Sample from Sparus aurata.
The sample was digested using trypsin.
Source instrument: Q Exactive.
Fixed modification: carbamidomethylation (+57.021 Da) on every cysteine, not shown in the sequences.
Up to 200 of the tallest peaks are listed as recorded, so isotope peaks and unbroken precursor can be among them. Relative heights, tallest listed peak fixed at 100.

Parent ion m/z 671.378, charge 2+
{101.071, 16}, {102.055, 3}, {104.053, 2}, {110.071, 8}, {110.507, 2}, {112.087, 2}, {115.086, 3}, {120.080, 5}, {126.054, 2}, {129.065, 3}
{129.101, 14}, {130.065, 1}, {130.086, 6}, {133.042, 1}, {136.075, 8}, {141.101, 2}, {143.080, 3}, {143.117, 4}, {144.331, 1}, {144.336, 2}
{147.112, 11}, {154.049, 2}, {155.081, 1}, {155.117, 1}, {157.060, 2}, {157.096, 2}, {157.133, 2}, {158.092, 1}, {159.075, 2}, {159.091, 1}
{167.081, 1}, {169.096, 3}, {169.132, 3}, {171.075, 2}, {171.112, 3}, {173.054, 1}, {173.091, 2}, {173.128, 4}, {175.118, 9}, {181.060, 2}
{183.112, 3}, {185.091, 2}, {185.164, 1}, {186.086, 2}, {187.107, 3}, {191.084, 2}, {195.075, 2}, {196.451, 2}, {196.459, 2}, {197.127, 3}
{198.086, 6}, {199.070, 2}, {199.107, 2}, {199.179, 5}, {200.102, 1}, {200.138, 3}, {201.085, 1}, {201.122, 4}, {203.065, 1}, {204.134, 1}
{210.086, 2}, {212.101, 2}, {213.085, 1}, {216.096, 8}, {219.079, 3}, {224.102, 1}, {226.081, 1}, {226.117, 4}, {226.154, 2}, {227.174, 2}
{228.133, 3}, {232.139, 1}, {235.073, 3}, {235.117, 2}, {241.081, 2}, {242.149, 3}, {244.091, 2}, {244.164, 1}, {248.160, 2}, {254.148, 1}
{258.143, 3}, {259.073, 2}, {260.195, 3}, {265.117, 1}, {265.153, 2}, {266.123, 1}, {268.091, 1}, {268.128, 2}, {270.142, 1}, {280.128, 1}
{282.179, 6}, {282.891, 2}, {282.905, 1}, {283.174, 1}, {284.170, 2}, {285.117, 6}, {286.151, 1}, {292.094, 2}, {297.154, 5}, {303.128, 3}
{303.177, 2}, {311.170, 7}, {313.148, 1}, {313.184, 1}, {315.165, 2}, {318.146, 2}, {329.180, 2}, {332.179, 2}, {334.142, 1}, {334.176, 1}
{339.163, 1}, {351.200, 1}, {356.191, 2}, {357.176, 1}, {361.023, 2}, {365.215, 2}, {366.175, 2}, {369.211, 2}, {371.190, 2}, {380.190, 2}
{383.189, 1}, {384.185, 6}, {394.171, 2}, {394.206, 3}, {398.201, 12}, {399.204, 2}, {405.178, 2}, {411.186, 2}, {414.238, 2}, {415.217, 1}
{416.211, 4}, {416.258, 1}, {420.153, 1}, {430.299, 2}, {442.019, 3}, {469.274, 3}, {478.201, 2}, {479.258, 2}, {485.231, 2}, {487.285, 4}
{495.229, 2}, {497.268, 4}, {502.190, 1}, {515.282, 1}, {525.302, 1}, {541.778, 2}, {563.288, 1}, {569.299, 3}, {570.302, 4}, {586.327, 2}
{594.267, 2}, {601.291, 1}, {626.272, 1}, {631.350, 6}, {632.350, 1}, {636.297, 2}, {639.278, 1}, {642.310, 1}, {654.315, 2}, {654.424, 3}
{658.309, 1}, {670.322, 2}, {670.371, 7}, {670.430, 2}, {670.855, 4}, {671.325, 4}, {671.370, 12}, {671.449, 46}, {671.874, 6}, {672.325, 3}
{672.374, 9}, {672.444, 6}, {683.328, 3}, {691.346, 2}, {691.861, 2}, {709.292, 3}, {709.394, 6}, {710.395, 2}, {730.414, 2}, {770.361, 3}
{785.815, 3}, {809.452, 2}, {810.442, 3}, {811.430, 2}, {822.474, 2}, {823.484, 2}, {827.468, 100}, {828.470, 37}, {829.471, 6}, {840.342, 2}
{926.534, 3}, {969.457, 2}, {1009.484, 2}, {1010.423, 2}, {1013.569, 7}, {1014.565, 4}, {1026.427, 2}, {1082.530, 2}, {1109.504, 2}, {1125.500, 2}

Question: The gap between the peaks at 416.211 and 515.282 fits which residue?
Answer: The gap comes to 99.071. The residue that fits is valine (V), residue mass 99.068.

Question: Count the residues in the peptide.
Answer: The peptide has 13 residues.

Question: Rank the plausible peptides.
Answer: {"LSQSVPVGGTIQR": "99%"}

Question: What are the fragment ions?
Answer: Imm-Q = 101.07, Imm-R-NH3 = 112.09, y1-NH3 = 158.09, a2 = 173.13, y1 = 175.12, b2-H2O = 183.11, internal GGT-H2O = 198.09, b2 = 201.12, internal GGT = 216.10, internal PVG = 254.15, internal SQS-H2O = 285.12, y2-NH3 = 286.15, internal QSV-H2O = 297.15, internal SQS = 303.13, y2 = 303.18, b3-H2O = 311.17, internal QSV = 315.17, b3 = 329.18, b4-H2O = 398.20, b4-H2O 13C = 399.20, y8^2 = 414.24, b4 = 416.21, y3 = 416.26, a5 = 487.29, b5-H2O = 497.27, b5 = 515.28, internal PVGGTI = 525.30, y6 = 631.35, y6 13C = 632.35, p^2 = 671.37, p^2 13C = 671.87, p^2 13C2 = 672.37, y7 = 730.41, y8-H2O = 809.45, y8-NH3 = 810.44, y8 = 827.47, y8 13C = 828.47, y8 13C2 = 829.47, y9 = 926.53, y10 = 1013.57, y10 13C = 1014.57

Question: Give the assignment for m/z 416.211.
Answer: The peak at m/z 416.211 is assigned to b4, which represents the first 4 residues (LSQS), charge 1+.